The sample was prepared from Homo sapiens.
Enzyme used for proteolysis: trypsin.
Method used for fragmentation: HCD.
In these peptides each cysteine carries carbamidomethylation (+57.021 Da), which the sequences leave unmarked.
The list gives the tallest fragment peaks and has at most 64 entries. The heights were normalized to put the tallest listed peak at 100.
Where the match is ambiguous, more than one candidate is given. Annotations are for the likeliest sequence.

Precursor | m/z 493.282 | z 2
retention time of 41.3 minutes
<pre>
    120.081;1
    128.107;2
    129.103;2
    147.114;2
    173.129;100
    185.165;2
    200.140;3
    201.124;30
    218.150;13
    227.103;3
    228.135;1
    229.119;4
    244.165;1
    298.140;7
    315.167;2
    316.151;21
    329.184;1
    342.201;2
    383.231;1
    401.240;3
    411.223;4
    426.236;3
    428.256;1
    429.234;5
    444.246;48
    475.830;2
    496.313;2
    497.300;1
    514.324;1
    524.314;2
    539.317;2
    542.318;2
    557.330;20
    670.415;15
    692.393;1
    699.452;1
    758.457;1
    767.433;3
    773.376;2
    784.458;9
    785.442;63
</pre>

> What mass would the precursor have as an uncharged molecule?
That works out to 984.549 Da: (m/z − 1.00728) × 2.

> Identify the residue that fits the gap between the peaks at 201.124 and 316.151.
The gap equals 115.027 and corresponds to asparagine (N) with deamidation, which has a residue mass of 115.027.

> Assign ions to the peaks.
y1 +K: 147.11
y2 +A: 218.15
y4 +PE: 444.25
y5 +L: 557.33
y6 +L: 670.42
y7 +N(deam): 785.44
b2 +SL: 201.12
b3 +N(deam): 316.15
b4 +L: 429.23
b5 +L: 542.32
y1-H2O: 129.10
y2-H2O: 200.14
y3-H2O: 329.18
y4-H2O: 426.24
y5-H2O: 539.32
y7-H2O: 767.43
b3-H2O: 298.14
b4-H2O: 411.22
b5-H2O: 524.31
a2: 173.13
a4: 401.24
a5: 514.32
PE internal: 227.10
LN(deam) internal: 229.12
LN(deam)L internal: 342.20

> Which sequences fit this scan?
SLN(deam)LLPEAK 99%